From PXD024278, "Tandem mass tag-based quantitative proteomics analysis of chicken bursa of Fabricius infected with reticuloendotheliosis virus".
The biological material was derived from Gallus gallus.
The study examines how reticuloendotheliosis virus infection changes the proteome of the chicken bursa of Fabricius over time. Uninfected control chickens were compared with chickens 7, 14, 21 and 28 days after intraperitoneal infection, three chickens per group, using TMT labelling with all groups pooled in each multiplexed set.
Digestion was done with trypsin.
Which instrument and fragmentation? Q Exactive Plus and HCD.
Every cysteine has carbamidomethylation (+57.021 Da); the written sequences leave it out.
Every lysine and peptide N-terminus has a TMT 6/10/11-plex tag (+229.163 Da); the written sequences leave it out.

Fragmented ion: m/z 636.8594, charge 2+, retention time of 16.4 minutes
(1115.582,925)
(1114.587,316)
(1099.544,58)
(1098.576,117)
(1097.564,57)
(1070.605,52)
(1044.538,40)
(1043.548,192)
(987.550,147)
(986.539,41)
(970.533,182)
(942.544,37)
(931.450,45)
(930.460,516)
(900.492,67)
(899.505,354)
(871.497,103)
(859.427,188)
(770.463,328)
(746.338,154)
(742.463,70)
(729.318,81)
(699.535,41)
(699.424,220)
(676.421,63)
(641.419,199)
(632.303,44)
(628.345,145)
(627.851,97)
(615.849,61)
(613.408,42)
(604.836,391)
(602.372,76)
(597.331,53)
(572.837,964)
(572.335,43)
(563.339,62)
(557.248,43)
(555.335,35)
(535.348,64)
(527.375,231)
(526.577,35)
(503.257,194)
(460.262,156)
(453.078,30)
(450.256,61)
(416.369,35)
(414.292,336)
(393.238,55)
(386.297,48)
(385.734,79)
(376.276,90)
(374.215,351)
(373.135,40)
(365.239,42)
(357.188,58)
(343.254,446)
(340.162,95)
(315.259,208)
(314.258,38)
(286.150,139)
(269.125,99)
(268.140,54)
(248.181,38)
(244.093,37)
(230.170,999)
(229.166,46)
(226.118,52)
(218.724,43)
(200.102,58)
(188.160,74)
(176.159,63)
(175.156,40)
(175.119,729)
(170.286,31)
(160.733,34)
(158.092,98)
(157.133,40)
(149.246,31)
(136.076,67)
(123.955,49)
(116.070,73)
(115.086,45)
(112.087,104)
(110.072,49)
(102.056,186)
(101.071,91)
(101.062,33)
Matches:
1. LALNEEAQR (almost certain)
Mods: only the fixed ones
Calculated mass: 1271.7037 Da
Precursor mass error: +0.5 ppm
Bonds covered: 8 of 8
Observed mass: 1271.704 Da
Order not shown by the fragments: none
Peak labels:
230.170,intact tag
175.119,y1
930.460,y8
343.254,b1
899.505,b6
374.215,y3
414.292,b2
770.463,b5
527.375,b3
315.259,a1
641.419,b4
503.257,y4
859.427,y7
102.056,imm E
970.533,b7
746.338,y6
628.345,parent-NH3(2+)
286.150,y2-NH3
112.087,imm R-NH3
158.092,y1-NH3
627.851,parent-H2O(2+)
101.071,imm Q
729.318,y6-NH3
742.463,a5
200.102,internal AQ
357.188,y3-NH3
386.297,a2
632.303,y5
373.135,internal NEE
942.544,a7
244.093,internal NE